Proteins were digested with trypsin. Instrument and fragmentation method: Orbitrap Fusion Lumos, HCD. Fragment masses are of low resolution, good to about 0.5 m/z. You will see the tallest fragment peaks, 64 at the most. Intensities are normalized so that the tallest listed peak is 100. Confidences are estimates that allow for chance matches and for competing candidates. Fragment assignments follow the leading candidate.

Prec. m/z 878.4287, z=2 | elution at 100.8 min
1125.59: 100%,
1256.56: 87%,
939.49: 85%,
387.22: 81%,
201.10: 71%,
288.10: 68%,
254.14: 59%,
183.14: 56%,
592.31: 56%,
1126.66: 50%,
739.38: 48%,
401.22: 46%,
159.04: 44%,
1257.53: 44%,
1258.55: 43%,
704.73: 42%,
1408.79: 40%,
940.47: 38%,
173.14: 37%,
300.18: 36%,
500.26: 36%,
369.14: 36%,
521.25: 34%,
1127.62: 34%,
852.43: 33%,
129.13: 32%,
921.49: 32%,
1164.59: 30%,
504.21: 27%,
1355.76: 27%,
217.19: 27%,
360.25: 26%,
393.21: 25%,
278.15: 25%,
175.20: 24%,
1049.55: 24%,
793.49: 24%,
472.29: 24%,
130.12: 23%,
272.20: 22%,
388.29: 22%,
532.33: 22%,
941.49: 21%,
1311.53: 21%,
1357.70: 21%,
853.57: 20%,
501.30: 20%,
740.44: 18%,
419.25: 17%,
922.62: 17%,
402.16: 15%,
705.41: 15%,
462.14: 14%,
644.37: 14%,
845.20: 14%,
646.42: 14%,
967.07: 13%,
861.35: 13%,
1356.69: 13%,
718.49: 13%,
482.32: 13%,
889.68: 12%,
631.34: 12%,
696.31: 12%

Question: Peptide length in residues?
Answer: Its length is 15 residues.

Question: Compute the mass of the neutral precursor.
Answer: 1754.843 Da, from (m/z − 1.00728) × 2.

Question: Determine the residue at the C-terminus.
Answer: K (lysine).

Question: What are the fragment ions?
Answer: y2 278.15, y3 393.21, y4 521.25, y5 592.31, y6 739.38, y7 852.43, y8 939.49, y9 1125.59, y10 1256.56, y11 1355.76, b2 201.10, b3 272.20, b4 401.22, b5 500.26, b6 631.34, b10 1164.59, y1-18 129.13, y4-17 504.21, b2-18 183.14, b3-18 254.14, b5-18 482.32, a2 173.14, a5 472.29, Imm-W 159.04, b4 M+1 402.16, y6 M+1 740.44, y7 M+1 853.57, y8 M+1 940.47, y9 M+1 1126.66, y10 M+1 1257.53, y11 M+1 1356.69

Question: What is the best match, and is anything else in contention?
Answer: ISAEVMWSLFAQDMK
Reliability: 99%
Alternative assignments: none

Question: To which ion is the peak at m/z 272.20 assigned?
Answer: Peak m/z 272.20 -> b3: the first 3 residues (ISA), charge 1+.